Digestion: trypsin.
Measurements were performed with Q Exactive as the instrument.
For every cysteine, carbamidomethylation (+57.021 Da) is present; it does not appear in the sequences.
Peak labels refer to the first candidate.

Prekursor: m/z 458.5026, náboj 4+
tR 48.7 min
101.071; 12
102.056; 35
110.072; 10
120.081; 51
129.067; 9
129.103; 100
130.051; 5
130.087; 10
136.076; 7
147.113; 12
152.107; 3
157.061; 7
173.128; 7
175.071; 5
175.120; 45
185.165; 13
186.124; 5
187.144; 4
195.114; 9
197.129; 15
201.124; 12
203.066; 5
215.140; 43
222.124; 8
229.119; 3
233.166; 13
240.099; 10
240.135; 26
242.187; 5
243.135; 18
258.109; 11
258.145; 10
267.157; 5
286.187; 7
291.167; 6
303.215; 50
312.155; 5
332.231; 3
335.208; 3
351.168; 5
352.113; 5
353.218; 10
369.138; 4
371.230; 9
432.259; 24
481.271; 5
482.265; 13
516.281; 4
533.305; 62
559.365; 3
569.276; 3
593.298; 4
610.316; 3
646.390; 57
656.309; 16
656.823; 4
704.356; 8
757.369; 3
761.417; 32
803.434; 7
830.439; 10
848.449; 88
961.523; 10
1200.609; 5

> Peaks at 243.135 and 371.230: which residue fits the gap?
The peaks are 128.095 apart, matching lysine (K) with residue mass 128.095.

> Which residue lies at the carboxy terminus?
R, arginine.

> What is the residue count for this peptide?
Residue count: 15.

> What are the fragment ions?
175.12	y1
303.22	y2
432.26	y3
533.31	y4
267.16	y4^2
646.39	y5
761.42	y6
848.45	y7
481.27	y8^2
243.14	b2
371.23	b3
286.19	y2-NH3
516.28	y4-NH3
830.44	y7-H2O
353.22	b3-H2O
215.14	a2
173.13	int. LS-CO
175.07	int. SD-CO
201.12	int. LS
203.07	int. SD
229.12	int. DL
240.10	int. EQ-H2O
240.14	int. EK-H2O
242.19	int. KL
258.11	int. EQ
258.15	int. EK
101.07	immonium Q
102.06	immonium E

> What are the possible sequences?
LEKLEQELSDLTEKR
Conf.: 99%
Lower-ranked matches: none

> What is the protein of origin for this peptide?
Chaperone protein ClpB (clpB, A0AA87TF51, Treponema medium), residues 441 to 455.